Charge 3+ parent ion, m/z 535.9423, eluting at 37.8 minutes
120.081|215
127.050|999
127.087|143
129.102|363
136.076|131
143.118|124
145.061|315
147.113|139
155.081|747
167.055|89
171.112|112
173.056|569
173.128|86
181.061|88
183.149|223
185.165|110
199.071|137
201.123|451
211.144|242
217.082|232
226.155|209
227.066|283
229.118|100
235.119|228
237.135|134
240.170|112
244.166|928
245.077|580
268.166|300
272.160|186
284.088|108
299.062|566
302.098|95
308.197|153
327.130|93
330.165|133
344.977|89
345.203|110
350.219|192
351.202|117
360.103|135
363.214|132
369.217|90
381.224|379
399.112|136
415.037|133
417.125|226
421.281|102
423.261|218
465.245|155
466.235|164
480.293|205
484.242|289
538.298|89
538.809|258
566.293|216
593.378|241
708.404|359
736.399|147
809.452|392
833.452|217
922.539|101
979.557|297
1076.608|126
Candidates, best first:
1. GDEDIPGLTDIVHPK (99%)
Formula: C70H112N18O25 | Calculated mass: 1604.8046 Da | Mass error: +0.3 ppm | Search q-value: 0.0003 | Neutral mass: 1604.805 Da | Order not fixed by the main ion series: G1-D2
Annotated peaks: 147.113 [y_1], 244.166 [y_2], 381.224 [y_3], 480.293 [y_4], 593.378 [y_5], 708.404 [y_6], 809.452 [y_7], 922.539 [y_8], 979.557 [y_9], 1076.608 [y_10], 538.809 [y_10^2], 173.056 [b_2], 302.098 [b_3], 417.125 [b_4], 129.102 [y_1-H2O], 226.155 [y_2-H2O], 363.214 [y_3-H2O], 284.088 [b_3-H2O], 399.112 [b_4-H2O], 145.061 [a_2], 268.166 [internal-IPG], 272.160 [internal-GLT], 330.165 [internal-LTD], 350.219 [internal-IVH], 360.103 [internal-DED], 465.245 [internal-DIVH], 484.242 [internal-PGLTD]

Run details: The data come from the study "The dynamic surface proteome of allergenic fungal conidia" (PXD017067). Recorded for this sample: organism: Alternaria alternata; material: resting conidia. The peptides come from proteins digested with trypsin. Data were collected on Q Exactive.